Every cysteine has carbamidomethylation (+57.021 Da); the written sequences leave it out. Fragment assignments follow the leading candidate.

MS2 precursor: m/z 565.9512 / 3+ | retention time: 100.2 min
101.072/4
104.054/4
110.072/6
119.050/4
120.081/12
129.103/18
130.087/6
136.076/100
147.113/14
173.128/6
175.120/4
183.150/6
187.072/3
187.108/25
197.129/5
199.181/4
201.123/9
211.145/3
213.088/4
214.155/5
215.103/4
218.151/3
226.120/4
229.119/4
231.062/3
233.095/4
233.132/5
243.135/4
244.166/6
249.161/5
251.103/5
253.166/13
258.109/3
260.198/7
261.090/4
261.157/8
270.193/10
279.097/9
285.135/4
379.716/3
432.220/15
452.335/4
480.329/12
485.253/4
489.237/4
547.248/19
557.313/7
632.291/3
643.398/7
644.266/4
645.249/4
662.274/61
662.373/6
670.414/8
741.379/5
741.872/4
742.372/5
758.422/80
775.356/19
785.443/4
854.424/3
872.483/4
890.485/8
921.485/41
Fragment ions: 147.11 (y1 +K) | 261.16 (y2 +N) | 432.22 (y4 +GN) | 547.25 (y5 +N[Deamidated]) | 662.27 (y6 +D) | 775.36 (y7 +L) | 270.19 (b2 +LR) | 480.33 (b4 +PI) | 643.40 (b5 +Y) | 758.42 (b6 +D) | 379.72 (b6^2) | 921.49 (b7 +Y) | 129.10 (y1-H2O) | 130.09 (y1-NH3) | 644.27 (y6-H2O) | 645.25 (y6-NH3) | 253.17 (b2-NH3) | 175.12 (b3-H2O^2) | 452.34 (a4) | 183.15 (internal PI-CO) | 201.12 (internal LD-CO) | 211.15 (internal PI) | 229.12 (internal LD) | 231.06 (internal DN[Deamidated]) | 251.10 (internal YD-CO) | 279.10 (internal YD) | 489.24 (internal PIYD) | 136.08 (Y immonium)
Shortlist:
1) LRPIYDYLDN[Deamidated]GNNK, confident
Modifications: deamidation on N10 | Error: +3.2 ppm | Cleavages seen: 10 of 13 | Protein match: N-alpha-acetyltransferase 25, NatB auxiliary subunit (NAA25, Q14CX7) | Residues: 15-28 | Neutral mass: 1694.832 Da | Order not fixed by the main ion series: L1-R2, P3-I4, G11-N12

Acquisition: The sample was obtained from Homo sapiens. The sample: material: cell line. Enzymatic digestion was performed using trypsin. Fragmentation: HCD.